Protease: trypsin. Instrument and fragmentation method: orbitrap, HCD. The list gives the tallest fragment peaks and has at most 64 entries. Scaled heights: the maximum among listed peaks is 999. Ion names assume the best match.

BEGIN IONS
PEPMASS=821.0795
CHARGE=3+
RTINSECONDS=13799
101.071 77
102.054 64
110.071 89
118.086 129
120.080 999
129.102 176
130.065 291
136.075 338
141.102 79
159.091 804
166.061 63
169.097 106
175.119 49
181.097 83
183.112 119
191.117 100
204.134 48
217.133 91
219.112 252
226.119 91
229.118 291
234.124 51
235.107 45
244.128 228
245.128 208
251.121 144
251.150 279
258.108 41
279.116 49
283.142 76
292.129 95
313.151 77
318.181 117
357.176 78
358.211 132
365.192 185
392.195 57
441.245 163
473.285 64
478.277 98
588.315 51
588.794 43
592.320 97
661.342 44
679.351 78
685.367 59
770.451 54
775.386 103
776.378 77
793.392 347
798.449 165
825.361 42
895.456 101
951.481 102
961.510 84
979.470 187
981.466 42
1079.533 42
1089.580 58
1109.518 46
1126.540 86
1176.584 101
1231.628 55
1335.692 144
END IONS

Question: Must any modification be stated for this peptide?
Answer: None to report.

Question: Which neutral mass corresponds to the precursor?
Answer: Subtract 1.00728 from the m/z and multiply the result by 3: 2460.217 Da.

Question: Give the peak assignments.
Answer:
118.086 → y1
895.456 → y7
1335.692 → y12
251.150 → b2
365.192 → b3
478.277 → b4
592.320 → b5
679.351 → b6
793.392 → b7
979.470 → b8
1126.540 → b9
229.118 → y2-H2O
357.176 → y3-H2O
661.342 → b6-H2O
775.386 → b7-H2O
1109.518 → b9-NH3
951.481 → a8
141.102 → int(PA-CO)
169.097 → int(PA)
217.133 → int(FP-CO)
226.119 → int(PAG)
245.128 → int(FP)
258.108 → int(QE)
292.129 → int(YQ)
313.151 → int(PAGS)
358.211 → int(PFI)
441.245 → int(PAGSK)
101.071 → imm(Q)
102.054 → imm(E)
110.071 → imm(H)
120.080 → imm(F)
136.075 → imm(Y)
159.091 → imm(W)

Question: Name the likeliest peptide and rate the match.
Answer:
  LHNLNSNWFPAGSKPFIYQEV (firm, 99%)

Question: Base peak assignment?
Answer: That's imm(F) at m/z 120.080, in other words the immonium ion of phenylalanine.

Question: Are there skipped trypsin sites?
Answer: Count: 0.